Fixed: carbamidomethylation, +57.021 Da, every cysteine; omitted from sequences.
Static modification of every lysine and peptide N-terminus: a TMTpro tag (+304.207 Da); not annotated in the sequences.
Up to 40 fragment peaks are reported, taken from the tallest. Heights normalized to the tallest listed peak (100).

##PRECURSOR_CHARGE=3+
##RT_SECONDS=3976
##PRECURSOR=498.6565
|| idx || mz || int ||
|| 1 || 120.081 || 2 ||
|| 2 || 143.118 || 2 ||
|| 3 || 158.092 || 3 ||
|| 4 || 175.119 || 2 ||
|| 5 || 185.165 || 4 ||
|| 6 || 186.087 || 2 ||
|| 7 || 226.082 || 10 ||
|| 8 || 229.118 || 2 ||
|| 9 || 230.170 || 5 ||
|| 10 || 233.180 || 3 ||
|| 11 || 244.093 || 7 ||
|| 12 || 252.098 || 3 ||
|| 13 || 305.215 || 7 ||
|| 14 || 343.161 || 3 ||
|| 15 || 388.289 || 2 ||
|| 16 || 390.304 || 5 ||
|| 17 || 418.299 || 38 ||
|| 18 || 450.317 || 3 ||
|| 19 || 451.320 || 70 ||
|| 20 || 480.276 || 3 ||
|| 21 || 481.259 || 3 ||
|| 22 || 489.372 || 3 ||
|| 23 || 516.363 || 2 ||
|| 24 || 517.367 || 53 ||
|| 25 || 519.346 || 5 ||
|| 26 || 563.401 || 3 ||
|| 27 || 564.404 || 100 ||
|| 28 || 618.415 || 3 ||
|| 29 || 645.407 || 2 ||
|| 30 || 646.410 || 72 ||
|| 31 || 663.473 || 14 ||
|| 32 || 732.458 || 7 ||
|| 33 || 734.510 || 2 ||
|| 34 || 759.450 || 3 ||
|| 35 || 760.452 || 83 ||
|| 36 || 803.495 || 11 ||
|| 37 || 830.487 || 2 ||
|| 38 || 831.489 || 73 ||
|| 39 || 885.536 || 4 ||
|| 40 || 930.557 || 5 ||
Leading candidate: LVENAVLK, 99%
PTMs: only the fixed ones
Theoretical neutral mass: 1492.9474 Da
Error: +0.2 ppm
Matched intensity: 91%
Neutral mass: 1492.948 Da
Residues the ladder does not order: none
Interpreted peaks: 451.32 (y1); 564.40 (y2); 663.47 (y3); 734.51 (y4); 418.30 (b1); 517.37 (b2); 646.41 (b3); 760.45 (b4); 831.49 (b5); 930.56 (b6); 390.30 (a1); 489.37 (a2); 618.42 (a3); 732.46 (a4); 803.50 (a5); 158.09 (int NA-CO); 186.09 (int NA); 226.08 (int EN-H2O); 229.12 (int VE); 244.09 (int EN); 343.16 (int VEN); 305.22 (intact tag)

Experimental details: In terms of species, the sample is from Rattus norvegicus. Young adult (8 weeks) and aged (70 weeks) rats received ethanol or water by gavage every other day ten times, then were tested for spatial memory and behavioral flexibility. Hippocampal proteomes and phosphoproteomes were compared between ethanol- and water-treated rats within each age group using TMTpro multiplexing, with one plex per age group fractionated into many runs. Recorded for this sample: material: hippocampus; time: aged (70 weeks old at start); tmt mix: ethanol gavage and water gavage rats; fraction: 9. Proteins were cut into peptides with trypsin. Data were collected on Q Exactive HF.